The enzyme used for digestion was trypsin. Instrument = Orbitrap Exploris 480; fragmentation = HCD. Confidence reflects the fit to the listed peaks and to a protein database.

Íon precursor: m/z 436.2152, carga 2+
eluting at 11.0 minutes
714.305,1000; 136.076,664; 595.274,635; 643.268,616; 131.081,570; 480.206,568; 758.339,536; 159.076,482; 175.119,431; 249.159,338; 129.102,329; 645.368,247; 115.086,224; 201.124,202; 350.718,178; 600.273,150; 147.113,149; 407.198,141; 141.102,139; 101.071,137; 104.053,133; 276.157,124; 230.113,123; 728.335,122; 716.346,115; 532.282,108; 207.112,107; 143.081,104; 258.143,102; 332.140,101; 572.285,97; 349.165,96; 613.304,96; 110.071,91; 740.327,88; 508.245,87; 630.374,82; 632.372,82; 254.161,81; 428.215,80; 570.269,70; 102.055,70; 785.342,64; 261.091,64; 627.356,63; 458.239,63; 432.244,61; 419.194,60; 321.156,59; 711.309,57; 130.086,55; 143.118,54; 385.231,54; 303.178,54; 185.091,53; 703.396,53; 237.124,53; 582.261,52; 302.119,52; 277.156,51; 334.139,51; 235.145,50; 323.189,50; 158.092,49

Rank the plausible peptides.
IYSTMEK 99%

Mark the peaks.
imm Y 136.076; y5 595.274; y6 758.339; a2 249.159; y1-H2O 129.102; y1 147.113; y3 407.198; imm M 104.053; y2 276.157; y2-H2O 258.143; y6-H2O 740.327; y4 508.245; imm E 102.055; y1-NH3 130.086; b2 277.156

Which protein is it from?
SAM-dependent methyltransferase (Amuc_2151, B2UPT1), residues 128 to 134.

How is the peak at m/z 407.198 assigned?
Peak at m/z 407.198, assigned y3: the last 3 residues (MEK), charge 1+.